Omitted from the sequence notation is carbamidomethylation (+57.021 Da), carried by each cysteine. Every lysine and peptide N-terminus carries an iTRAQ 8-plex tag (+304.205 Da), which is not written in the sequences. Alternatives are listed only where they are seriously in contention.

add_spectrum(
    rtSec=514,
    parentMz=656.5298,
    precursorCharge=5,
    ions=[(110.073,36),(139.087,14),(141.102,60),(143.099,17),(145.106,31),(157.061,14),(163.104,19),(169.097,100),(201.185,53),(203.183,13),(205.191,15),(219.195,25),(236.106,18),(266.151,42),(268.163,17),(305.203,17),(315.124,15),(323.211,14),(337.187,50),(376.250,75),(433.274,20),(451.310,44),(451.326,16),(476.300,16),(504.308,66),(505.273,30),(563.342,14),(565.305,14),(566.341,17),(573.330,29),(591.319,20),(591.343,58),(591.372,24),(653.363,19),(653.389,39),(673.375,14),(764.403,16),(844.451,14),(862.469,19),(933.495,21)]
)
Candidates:
1) AQSPSSASSSASSSPAPAPAPAVEAQSDK (probable)
Modified residues: only the fixed ones
Formula: C123[13C]14H224N38[15N]2O52
Precursor mass error: -12.1 ppm
Share of listed intensity explained: 41%
Order taken from the database: P4-S6, S8-Q26
Fragment annotation: 451.33 is y1+ | 566.34 is y2+ | 653.39 is y3+ | 376.25 is b1+ | 504.31 is b2+ | 591.34 is b3+ | 862.47 is b6+ | 933.50 is b7+ | 764.40 is y4-NH3+ | 573.33 is b3-H2O+ | 844.45 is b6-H2O+ | 563.34 is a3+ | 266.15 is int PAP | 337.19 is int PAPA

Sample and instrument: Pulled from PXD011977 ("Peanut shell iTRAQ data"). The sample analysed here came from Arachis hypogaea. The sample: run type: fraction series; material: shell; extract: high-pH reversed-phase peptide fraction; itraq channels: mixed treatment conditions. The proteins had been digested by trypsin. The experiment used TripleTOF 5600 as its mass spectrometer.